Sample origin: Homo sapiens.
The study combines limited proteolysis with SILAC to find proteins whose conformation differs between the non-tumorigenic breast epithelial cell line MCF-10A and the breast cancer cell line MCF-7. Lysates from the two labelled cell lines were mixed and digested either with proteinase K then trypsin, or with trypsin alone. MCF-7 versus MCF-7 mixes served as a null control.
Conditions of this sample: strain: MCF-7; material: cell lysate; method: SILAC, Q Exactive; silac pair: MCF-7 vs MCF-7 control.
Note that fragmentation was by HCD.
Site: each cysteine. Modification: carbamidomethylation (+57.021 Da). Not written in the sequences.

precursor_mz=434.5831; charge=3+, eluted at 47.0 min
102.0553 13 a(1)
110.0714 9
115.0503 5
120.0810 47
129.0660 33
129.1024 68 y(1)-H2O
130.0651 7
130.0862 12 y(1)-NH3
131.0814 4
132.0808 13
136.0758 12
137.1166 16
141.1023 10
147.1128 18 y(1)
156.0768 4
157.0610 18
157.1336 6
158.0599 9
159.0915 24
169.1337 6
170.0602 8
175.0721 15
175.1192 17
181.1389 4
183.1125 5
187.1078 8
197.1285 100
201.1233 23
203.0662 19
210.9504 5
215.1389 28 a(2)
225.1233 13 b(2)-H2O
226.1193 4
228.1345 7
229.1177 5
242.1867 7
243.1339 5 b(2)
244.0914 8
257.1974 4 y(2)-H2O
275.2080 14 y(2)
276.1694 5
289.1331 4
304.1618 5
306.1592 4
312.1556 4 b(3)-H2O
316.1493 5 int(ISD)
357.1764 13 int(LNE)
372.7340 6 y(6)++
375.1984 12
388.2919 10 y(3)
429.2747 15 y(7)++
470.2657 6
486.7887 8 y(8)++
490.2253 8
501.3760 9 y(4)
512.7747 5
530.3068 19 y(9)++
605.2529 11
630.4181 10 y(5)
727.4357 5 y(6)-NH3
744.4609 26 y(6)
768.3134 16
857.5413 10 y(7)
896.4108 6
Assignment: EISDLNELLKK, firm, 99%
Intensity explained: 37%; Observed mass: 1300.727 Da; Order not shown by the fragments: E1-I2